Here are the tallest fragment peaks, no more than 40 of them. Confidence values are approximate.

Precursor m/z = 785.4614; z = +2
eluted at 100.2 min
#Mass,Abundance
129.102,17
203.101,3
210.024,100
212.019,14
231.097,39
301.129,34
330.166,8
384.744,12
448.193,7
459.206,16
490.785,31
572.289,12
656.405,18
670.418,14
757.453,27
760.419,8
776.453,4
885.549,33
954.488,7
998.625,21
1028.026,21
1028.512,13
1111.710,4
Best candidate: TEVELLKTPNLGKK [confident, 99%]
Mods: none
Species: Pseudomonas putida
Precursor neutral mass: 1568.908 Da
Stretches of unproven order: T1-E2, P9-K14
Annotation: 129.102 = y1-H2O, 203.101 = a2, 231.097 = b2, 330.166 = b3, 459.206 = b4, 572.289 = b5, 656.405 = y6, 670.418 = y12++, 757.453 = y7, 776.453 = parent-H2O++, 885.549 = y8, 998.625 = y9, 1111.710 = y10

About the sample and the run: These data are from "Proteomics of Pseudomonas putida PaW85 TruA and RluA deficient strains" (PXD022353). Taxon: Pseudomonas putida KT2440. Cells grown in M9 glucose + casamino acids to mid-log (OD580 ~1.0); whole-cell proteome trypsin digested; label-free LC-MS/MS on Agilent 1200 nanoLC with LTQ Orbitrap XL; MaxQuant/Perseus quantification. Experimental condition: strain: PaW85 (KT2440 isogenic); material: whole cells; genotype: rluA deletion; medium: M9 glucose + casamino acids; time: mid-log phase. The digestion used trypsin. These spectra were measured on LTQ Orbitrap XL.